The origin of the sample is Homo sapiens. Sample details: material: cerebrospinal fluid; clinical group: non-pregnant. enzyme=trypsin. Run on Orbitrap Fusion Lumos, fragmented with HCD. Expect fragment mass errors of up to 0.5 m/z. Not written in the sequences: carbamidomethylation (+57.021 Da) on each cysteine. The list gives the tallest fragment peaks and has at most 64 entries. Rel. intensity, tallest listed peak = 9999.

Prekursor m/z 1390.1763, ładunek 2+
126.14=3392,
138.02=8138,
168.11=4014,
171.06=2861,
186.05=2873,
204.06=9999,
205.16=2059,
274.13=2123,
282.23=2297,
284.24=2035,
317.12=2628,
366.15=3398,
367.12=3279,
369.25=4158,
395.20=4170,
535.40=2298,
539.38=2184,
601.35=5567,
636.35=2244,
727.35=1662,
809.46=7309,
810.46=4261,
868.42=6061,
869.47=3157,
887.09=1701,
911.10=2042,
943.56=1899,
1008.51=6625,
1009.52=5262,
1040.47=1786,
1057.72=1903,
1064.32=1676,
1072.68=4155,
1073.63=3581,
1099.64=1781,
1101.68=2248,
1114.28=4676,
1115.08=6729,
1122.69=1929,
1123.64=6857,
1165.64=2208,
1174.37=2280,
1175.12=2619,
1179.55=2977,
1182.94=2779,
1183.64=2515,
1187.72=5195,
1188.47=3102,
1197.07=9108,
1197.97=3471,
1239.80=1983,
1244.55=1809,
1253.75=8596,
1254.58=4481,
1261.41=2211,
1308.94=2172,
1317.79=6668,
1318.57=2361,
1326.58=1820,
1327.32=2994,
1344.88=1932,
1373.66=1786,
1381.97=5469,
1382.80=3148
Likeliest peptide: unidentified
Observed mass: 2778.338 Da